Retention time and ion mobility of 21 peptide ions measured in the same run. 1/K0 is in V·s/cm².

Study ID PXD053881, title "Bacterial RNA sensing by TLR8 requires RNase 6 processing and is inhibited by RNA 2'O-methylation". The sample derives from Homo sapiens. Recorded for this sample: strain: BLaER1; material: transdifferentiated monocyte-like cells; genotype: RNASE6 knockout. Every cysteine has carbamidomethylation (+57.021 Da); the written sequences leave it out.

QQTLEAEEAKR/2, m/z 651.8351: 7.9 min, 1/K0 0.963
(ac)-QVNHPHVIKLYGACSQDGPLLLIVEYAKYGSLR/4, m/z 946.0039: 75.3 min, 1/K0 1.048
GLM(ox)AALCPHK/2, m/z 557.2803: 17.7 min, 1/K0 0.885
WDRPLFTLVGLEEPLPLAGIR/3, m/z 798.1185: 91.1 min, 1/K0 0.926
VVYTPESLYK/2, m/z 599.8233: 45.5 min, 1/K0 0.914
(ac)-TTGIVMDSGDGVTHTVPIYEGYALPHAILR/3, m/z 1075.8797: 78.8 min, 1/K0 1.290
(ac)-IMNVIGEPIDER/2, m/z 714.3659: 77.6 min, 1/K0 0.988
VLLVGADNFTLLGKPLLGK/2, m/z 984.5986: 85.7 min, 1/K0 1.267
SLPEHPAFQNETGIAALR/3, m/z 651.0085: 56.8 min, 1/K0 0.854
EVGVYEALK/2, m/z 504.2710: 36.8 min, 1/K0 0.840
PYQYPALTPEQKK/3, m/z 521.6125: 29.7 min, 1/K0 0.824
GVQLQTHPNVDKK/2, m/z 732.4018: 9.2 min, 1/K0 1.022
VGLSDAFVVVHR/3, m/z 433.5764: 60.5 min, 1/K0 0.745
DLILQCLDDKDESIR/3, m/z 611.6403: 65.6 min, 1/K0 0.868
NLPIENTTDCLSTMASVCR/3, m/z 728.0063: 72.3 min, 1/K0 0.958
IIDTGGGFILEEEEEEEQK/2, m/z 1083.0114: 69.3 min, 1/K0 1.191
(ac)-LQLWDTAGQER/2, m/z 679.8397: 70.6 min, 1/K0 0.951
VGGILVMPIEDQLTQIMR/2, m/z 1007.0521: 91.1 min, 1/K0 1.179
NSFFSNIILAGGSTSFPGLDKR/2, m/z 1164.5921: 75.7 min, 1/K0 1.273
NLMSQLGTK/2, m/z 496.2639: 35.3 min, 1/K0 0.825
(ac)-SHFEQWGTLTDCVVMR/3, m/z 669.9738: 76.7 min, 1/K0 0.911